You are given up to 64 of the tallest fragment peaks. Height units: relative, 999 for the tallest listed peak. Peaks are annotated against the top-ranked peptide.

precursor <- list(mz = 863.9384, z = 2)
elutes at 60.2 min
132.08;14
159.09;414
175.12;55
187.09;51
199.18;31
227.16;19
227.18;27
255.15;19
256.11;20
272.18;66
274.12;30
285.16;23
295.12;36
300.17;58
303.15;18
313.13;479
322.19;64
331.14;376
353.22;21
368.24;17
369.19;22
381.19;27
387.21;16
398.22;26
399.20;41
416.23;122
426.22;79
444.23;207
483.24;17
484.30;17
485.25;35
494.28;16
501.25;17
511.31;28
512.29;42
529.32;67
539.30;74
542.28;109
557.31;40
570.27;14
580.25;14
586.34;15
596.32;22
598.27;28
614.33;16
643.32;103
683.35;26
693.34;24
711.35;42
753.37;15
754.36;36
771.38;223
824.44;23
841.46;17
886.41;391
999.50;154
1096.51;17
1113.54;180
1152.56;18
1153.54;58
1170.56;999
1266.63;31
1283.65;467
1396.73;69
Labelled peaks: 175.12 (y1 +R) | 322.19 (y2 +F) | 485.25 (y3 +Y) | 542.28 (y4 +G) | 643.32 (y5 +T) | 771.38 (y6 +Q) | 886.41 (y7 +N(+0.98)) | 999.50 (y8 +I) | 1113.54 (y9 +N) | 1170.56 (y10 +G) | 1283.65 (y11 +L) | 1396.73 (y12 +L) | 331.14 (b3 +GSW) | 444.23 (b4 +L) | 557.31 (b5 +L) | 614.33 (b6 +G) | 841.46 (b8 +NI) | 753.37 (y6-18) | 754.36 (y6-17) | 1096.51 (y9-17) | 1152.56 (y10-18) | 1153.54 (y10-17) | 1266.63 (y11-17) | 313.13 (b3-18) | 426.22 (b4-18) | 539.30 (b5-18) | 596.32 (b6-18) | 711.35 (b7-17) | 824.44 (b8-17) | 303.15 (a3) | 416.23 (a4) | 529.32 (a5) | 586.34 (a6) | 199.18 (int(LL-28)) | 227.18 (int(LL)) | 256.11 (int(SW-18)) | 272.18 (int(WL-28)) | 274.12 (int(SW)) | 300.17 (int(WL)) | 369.19 (int(SWL-18)) | 387.21 (int(SWL)) | 159.09 (imm(W))
Best hit: GSWLLGNIN(+0.98)QTGYFR (99%)
Monoisotopic mass: 1725.8475 Da; Matched intensity: 91%; Protein match: Thyrotropin-releasing hormone-degrading ectoenzyme (TRHDE, Q9UKU6); Position in protein: 721-735; Precursor neutral mass: 1725.862 Da; Residues whose order the peaks leave open: G1-W3

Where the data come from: The sample material stems from Homo sapiens. Digested with trypsin. The peptide ions were fragmented by HCD.